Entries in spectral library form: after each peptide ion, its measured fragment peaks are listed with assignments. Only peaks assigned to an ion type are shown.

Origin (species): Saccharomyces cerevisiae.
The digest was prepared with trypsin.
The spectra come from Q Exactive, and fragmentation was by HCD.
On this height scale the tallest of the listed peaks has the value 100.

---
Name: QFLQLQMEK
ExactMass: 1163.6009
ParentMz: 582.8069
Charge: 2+
masses: [84.0448, 84.0810, 86.0967, 101.0711, 102.0550, 120.0804, 129.1017, 130.0859, 147.1121, 248.1381, 258.1212, 258.1450, 276.1560, 372.1902, 389.2198, 407.1967, 499.2679, 535.2537, 573.8008, 648.3376, 759.3728, 776.3921, 889.4712]
heights: [5, 16, 100, 14, 6, 26, 16, 6, 24, 6, 5, 6, 4, 6, 4, 4, 5, 4, 25, 23, 8, 8, 18]
annotation: ["immonium E-H2O", "immonium K-NH3", "immonium L/I", "a1+", "immonium E", "immonium F", "y1-H2O+", "y1-NH3+", "y1+", "a2+", "b2-H2O+", "y2-H2O+", "y2+", "b3-NH3+", "b3+", "y3+", "b4-H2O+", "y4+", "prec-H2O++", "y5+", "y6-NH3+", "y6+", "b7+"]
Conf.: 99%